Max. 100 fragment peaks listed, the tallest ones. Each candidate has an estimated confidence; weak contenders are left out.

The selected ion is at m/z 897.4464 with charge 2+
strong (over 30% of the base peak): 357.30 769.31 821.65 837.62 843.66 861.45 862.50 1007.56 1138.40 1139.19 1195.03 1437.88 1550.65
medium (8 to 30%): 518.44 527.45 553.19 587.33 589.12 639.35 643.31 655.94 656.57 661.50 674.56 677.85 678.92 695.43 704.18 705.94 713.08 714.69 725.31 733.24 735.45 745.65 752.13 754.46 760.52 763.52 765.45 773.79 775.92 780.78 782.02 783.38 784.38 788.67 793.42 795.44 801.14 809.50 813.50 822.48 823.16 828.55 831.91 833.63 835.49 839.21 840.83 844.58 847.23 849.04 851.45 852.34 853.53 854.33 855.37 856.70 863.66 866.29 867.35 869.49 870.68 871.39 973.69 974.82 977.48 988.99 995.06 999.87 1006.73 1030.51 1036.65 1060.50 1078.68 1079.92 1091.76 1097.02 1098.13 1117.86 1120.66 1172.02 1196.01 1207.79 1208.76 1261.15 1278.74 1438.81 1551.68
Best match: DITE(+57.02)ASIWDSYVLPK
Confidence in the match: weak, 45%
Could also be: (+57.02)-DITEASIWDSYVLPK [very weak, 20%]; D(+57.02)ITEASIWDSYVLPK [very weak, 5%]
Fragment annotation for the leading candidate: y3 = 357.30, y7 = 821.65, y8 = 1007.56, y9 = 1120.66, y10 = 1207.79, y11 = 1278.74, b5 = 587.33, b8 = 973.69, b12 = 1437.88, b13 = 1550.65, b7-H2O = 769.31, y10 iso1 = 1208.76, b12 iso1 = 1438.81, b13 iso1 = 1551.68

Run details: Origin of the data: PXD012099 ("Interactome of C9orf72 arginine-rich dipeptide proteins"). The specimen is from Drosophila melanogaster. Experimental condition: material: brain (adult neurons); genotype: elavGS-driven polyPR (90-100 repeats) with GSTAP tag; treatment: bait: polyPR; extract: tandem affinity purification (GSTAP). Cleavage enzyme: trypsin. Precursors were fragmented using CID; instrument: LTQ Orbitrap Velos. Fragment m/z values are accurate only to about 0.5.